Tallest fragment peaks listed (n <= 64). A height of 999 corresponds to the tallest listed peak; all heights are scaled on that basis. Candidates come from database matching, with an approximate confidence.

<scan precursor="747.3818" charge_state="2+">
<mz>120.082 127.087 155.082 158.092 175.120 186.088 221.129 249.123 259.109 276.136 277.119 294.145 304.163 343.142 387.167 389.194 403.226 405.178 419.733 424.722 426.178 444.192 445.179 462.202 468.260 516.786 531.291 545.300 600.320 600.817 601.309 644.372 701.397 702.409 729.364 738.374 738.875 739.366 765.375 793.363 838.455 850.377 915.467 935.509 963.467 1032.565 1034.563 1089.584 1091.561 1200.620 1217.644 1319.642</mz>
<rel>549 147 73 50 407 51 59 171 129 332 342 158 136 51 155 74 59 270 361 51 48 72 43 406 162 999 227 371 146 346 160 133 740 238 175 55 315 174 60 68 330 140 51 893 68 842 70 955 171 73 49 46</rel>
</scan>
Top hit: [Formyl]-TFQGPPHGIQVER - 85%; else T[Formyl]FQGPPHGIQVER - 5%
The peaks do not settle the modification site.
Modified residues: formylation on the N-terminus
Formula: C66H100N20O20
Monoisotopic mass: 1492.7423 Da
Intensity explained: 89%
Observed mass: 1492.749 Da
Order not fixed by the main ion series: T1-F2
Peaks accounted for (top candidate):
175.120	y1
304.163	y2
403.226	y3
531.291	y4
644.372	y5
701.397	y6
838.455	y7
419.733	y7^2+
935.509	y8
468.260	y8^2+
1032.565	y9
516.786	y9^2+
1089.584	y10
545.300	y10^2+
1217.644	y11
277.119	b2
405.178	b3
462.202	b4
793.363	b7
850.377	b8
963.467	b9
1319.642	b12
158.092	y1-NH3
1200.620	y11-NH3
600.320	y11-H2O^2+
600.817	y11-NH3^2+
259.109	b2-H2O
387.167	b3-H2O
444.192	b4-H2O
445.179	b4-NH3
249.123	a2
765.375	a7
738.374	precursor-H2O^2+
738.875	precursor-NH3^2+
127.087	GP-CO internal
155.082	GP internal
186.088	QG internal
276.136	FQ internal
389.194	GPPH internal
120.082	imm. F

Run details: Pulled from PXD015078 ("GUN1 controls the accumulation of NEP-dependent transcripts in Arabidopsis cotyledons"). The material is from Arabidopsis thaliana. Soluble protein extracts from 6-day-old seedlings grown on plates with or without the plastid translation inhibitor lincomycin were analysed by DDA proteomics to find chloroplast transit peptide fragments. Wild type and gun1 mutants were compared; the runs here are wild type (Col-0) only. The sample: strain: Col-0; genotype: wild type; material: seedlings (cotyledons); treatment: none (no lincomycin); time: 6 days after sowing; extract: soluble protein fraction. The digesting enzyme was trypsin. Note that the instrument was Q Exactive.